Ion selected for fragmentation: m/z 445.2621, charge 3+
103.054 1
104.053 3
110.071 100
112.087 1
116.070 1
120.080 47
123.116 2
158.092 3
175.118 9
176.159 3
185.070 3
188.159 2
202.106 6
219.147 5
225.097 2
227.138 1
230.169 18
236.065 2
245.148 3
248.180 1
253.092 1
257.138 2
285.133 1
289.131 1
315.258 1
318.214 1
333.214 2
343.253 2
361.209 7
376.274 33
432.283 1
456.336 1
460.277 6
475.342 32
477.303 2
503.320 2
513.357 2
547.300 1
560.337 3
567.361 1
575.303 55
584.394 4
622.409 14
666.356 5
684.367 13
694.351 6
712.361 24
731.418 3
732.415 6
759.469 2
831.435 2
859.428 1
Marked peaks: y1 376.27; y2 475.34; y3 622.41; y4 759.47; b1 361.21; b2 460.28; b3 575.30; b4 712.36; b5 859.43; b4-H2O 694.35; a1 333.21; a2 432.28; a4 684.37; a5 831.44; DH-CO internal 225.10; DH internal 253.09; HF-CO internal 257.14; HF internal 285.13; imm. M 104.05; imm. H 110.07; imm. F 120.08; intact tag 230.17
Putative peptide: [+229.1629]-MVDHFVK[+229.1629]
Confidence in the match: 0.99
Formula: C56[13C]8H102N12[15N]2O14S | Intensity explained: 82% | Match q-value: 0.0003 | Protein: Uncharacterized protein (NEMVEDRAFT_v1g189485, A7SG65) | Protein positions: 237-243 | Protein's organism: Nematostella vectensis | Residues the ladder does not order: none

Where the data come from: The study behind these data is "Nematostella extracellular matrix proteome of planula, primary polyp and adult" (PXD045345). Organism(s): Nematostella vectensis. Conditions of this sample: material: decellularized mesoglea (extracellular matrix). Digestion enzyme: trypsin. Run on Q Exactive.